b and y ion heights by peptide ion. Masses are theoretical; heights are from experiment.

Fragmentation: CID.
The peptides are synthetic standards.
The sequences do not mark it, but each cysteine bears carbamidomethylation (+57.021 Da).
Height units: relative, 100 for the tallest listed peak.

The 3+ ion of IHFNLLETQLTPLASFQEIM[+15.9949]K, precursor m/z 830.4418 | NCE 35
251.150 <2>(b2) 294.148 <7>(y2) 332.670 <2>(y5++) 369.719 <2>(b6++) 398.219 <3>(b3)
406.205 <1>(y6++) 407.232 <8>(y3) 434.240 <2>(b7++) 449.721 <2>(y7++) 484.764 <3>(b8++)
512.262 <7>(b4) 536.275 <16>(y4) 548.793 <6>(b9++) 590.308 <56>(y10++) 605.335 <18>(b10++)
625.346 <8>(b5) 640.831 <16>(y11++) 655.859 <46>(b11++) 664.333 <18>(y5) 697.373 <9>(y12++)
704.385 <9>(b12++) 738.430 <12>(b6) 760.927 <10>(b13++) 761.403 <15>(y13++) 796.446 <41>(b14++)
811.402 <62>(y6) 839.962 <3>(b15++) 867.472 <13>(b7) 876.448 <5>(y15++) 898.434 <40>(y7)
913.496 <11>(b16++) 932.990 <6>(y16++) 968.520 <9>(b8) 969.471 <22>(y8) 977.525 <25>(b17++)
989.532 <4>(y17++) 1042.047 <19>(b18++) 1046.553 <5>(y18++) 1082.555 <8>(y9) 1096.579 <10>(b9)
1098.589 <30>(b19++) 1120.088 <5>(y19++) 1172.106 <42>(b20++) 1179.608 <100>(y10) 1188.617 <4>(y20++)
1209.663 <14>(b10) 1280.656 <15>(y11) 1310.710 <31>(b11) 1393.740 <3>(y12) 1520.847 <1>(b13)

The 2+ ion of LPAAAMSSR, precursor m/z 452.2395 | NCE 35
211.144 <8>(b2) 262.151 <2>(y2) 282.181 <4>(b3) 347.171 <2>(y7++) 349.183 <6>(y3)
353.218 <6>(b4) 395.697 <100>(y8++) 424.255 <8>(b5) 480.223 <14>(y4) 551.261 <20>(y5)
555.296 <2>(b6) 622.298 <14>(y6) 693.335 <34>(y7) 790.388 <6>(y8)

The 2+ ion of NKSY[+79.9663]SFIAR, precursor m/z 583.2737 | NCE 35
175.119 <3>(y1) 243.145 <11>(b2) 246.156 <8>(y2) 330.177 <3>(b3) 359.240 <5>(y3)
462.205 <2>(y7++) 506.309 <4>(y4) 526.252 <37>(y8++) 573.207 <4>(b4) 593.341 <9>(y5)
660.239 <1>(b5) 807.307 <2>(b6) 836.370 <26>(y6) 920.391 <7>(b7) 923.402 <100>(y7)
991.428 <6>(b8)

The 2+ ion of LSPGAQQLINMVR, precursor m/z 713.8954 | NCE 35
519.271 <4>(y4) 613.837 <100>(y11++) 632.355 <2>(y5) 657.353 <2>(y12++) 745.439 <2>(y6)
873.497 <2>(y7) 908.520 <2>(b9) 1001.556 <2>(y8) 1226.667 <1>(y11)

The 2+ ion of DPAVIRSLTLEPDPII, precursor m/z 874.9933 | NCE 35
342.239 <10>(y3) 383.193 <1>(b4) 457.266 <2>(y4) 554.318 <41>(y5) 646.864 <2>(b12++)
652.378 <4>(b6) 683.361 <50>(y6) 683.901 <24>(y12++) 739.410 <2>(b7) 752.904 <4>(b14++)
796.445 <7>(y7) 809.446 <24>(b15++) 852.494 <18>(b8) 897.493 <9>(y8) 953.541 <11>(b9)
1066.625 <100>(b10) 1097.609 <3>(y10) 1195.668 <61>(b11) 1253.710 <2>(y11) 1366.794 <2>(y12)
1407.748 <8>(b13)

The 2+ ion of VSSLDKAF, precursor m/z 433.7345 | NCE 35
166.086 <16>(y1) 187.108 <39>(b2) 237.123 <4>(y2) 274.140 <4>(b3) 340.684 <12>(y6++)
351.195 <4>(b7++) 365.218 <5>(y3) 384.200 <5>(y7++) 387.224 <5>(b4) 480.245 <30>(y4)
502.251 <2>(b5) 593.329 <18>(y5) 630.346 <5>(b6) 680.361 <100>(y6) 701.383 <28>(b7)
767.393 <25>(y7)

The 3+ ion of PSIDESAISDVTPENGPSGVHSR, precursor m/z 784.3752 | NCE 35
262.151 <7>(y2) 298.176 <2>(b3) 370.196 <8>(y7++) 398.707 <14>(y8++) 399.210 <17>(y3)
413.203 <5>(b4) 455.728 <7>(y9++) 498.278 <5>(y4) 520.249 <5>(y10++) 542.246 <12>(b5)
555.300 <12>(y5) 568.776 <100>(y11++) 619.300 <25>(y12++) 629.278 <12>(b6) 642.332 <12>(y6)
668.834 <14>(y13++) 700.315 <29>(b7) 726.347 <17>(y14++) 739.385 <36>(y7) 769.863 <34>(y15++)
796.406 <22>(y8) 813.399 <19>(b8) 826.405 <19>(y16++) 861.924 <22>(y17++) 900.431 <7>(b9)
905.440 <27>(y18++) 910.449 <27>(y9) 969.961 <7>(y19++) 1015.458 <24>(b10) 1027.475 <15>(y20++)
1039.492 <14>(y10) 1045.487 <10>(b21++) 1084.017 <14>(y21++) 1089.003 <12>(b22++) 1114.526 <15>(b11)
1127.533 <3>(y22++) 1136.544 <49>(y11) 1215.574 <17>(b12) 1237.592 <8>(y12) 1336.660 <2>(y13)
1441.669 <3>(b14) 1555.712 <2>(b15)

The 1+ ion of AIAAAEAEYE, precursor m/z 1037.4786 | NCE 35
398.240 <2>(b5) 527.282 <9>(b6) 598.320 <14>(b7) 640.246 <4>(y5) 711.283 <3>(y6)
727.362 <54>(b8) 782.320 <5>(y7) 853.357 <6>(y8) 890.425 <100>(b9)

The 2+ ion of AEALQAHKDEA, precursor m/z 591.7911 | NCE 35
201.087 <21>(b2) 272.124 <18>(b3) 385.208 <5>(b4) 456.233 <16>(y8++) 462.219 <20>(y4)
482.746 <52>(b9++) 491.751 <60>(y9++) 547.267 <100>(b10++) 556.273 <33>(y10++) 599.278 <4>(y5)
670.315 <20>(y6) 721.363 <23>(b7) 798.374 <14>(y7) 849.458 <11>(b8) 911.458 <8>(y8)
964.485 <9>(b9) 982.495 <13>(y9)

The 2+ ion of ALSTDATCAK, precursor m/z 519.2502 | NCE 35
185.128 <19>(b2) 218.150 <2>(y2) 272.160 <9>(b3) 373.208 <2>(b4) 378.181 <9>(y3)
427.190 <24>(y8++) 479.228 <17>(y4) 483.732 <6>(y9++) 488.235 <16>(b5) 550.265 <20>(y5)
559.272 <6>(b6) 660.320 <3>(b7) 665.292 <25>(y6) 766.340 <22>(y7) 820.351 <1>(b8)
853.372 <100>(y8) 891.388 <3>(b9)

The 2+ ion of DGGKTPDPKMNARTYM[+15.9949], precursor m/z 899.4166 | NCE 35
358.172 <6>(b4) 459.220 <15>(b5) 556.273 <6>(b6) 564.270 <4>(y9++) 657.302 <1>(y5)
670.310 <2>(y11++) 671.299 <44>(b7) 720.834 <6>(y12++) 735.362 <1>(b14++) 771.345 <3>(y6)
784.882 <2>(y13++) 813.392 <3>(y14++) 816.894 <8>(b15++) 841.903 <46>(y15++) 1127.534 <100>(y9)
1339.613 <21>(y11) 1440.661 <4>(y12)

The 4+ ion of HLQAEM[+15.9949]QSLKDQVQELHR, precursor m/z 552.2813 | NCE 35
175.119 <6>(y1) 213.135 <3>(y3++) 225.627 <5>(b4++) 228.126 <3>(y5+++) 251.150 <14>(b2)
277.656 <3>(y4++) 312.178 <16>(y2) 341.685 <8>(y5++) 342.177 <3>(y8+++) 363.666 <22>(b6++)
379.209 <5>(b3) 384.876 <3>(y9+++) 391.219 <3>(y6++) 422.570 <5>(y10+++) 425.262 <24>(y3)
427.695 <6>(b7++) 433.212 <11>(b11+++) 450.246 <14>(b4) 451.581 <10>(y11+++) 455.249 <10>(y7++)
471.211 <25>(b8++) 475.898 <8>(b12+++) 494.267 <10>(y12+++) 508.921 <2>(b13+++) 512.762 <8>(y8++)
527.753 <11>(b9++) 543.279 <100>(y13+++) 554.305 <3>(y4) 576.810 <21>(y9++) 579.289 <22>(b5)
586.293 <3>(y14+++) 591.800 <2>(b10++) 594.621 <8>(b15+++) 609.972 <8>(y15+++) 632.316 <5>(b16+++)
633.352 <24>(y10++) 649.314 <21>(b11++) 652.658 <27>(y16+++) 676.868 <38>(y11++) 678.002 <8>(b17+++)
682.363 <48>(y5) 690.353 <25>(y17+++) 713.343 <70>(b12++) 726.324 <11>(b6) 740.897 <22>(y12++)
762.877 <27>(b13++) 781.432 <2>(y6) 814.415 <8>(y13++) 826.907 <3>(b14++) 854.383 <6>(b7)
878.936 <5>(y14++) 891.428 <13>(b15++) 914.455 <5>(y15++) 941.415 <3>(b8) 947.970 <6>(b16++)
1054.499 <14>(b9)

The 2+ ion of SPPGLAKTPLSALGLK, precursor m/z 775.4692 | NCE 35
260.197 <1>(y2) 282.145 <2>(b3) 317.218 <6>(y3) 339.166 <8>(b4) 425.245 <1>(b9++)
430.302 <5>(y4) 450.282 <1>(y9++) 452.250 <14>(b5) 481.787 <2>(b10++) 501.340 <4>(y5)
514.329 <1>(y10++) 523.287 <24>(b6) 525.303 <2>(b11++) 560.822 <4>(b12++) 588.372 <7>(y6)
606.390 <3>(y12++) 617.364 <4>(b13++) 634.900 <3>(y13++) 645.874 <9>(b14++) 651.382 <16>(b7)
683.427 <100>(y14++) 701.456 <4>(y7) 702.417 <6>(b15++) 731.953 <41>(y15++) 752.430 <21>(b8)
798.508 <47>(y8) 899.556 <65>(y9) 962.567 <5>(b10) 1027.651 <47>(y10) 1049.599 <6>(b11)
1098.688 <49>(y11) 1120.636 <6>(b12) 1211.772 <5>(y12) 1233.720 <10>(b13) 1268.794 <37>(y13)
1290.742 <8>(b14) 1365.846 <59>(y14) 1403.826 <7>(b15)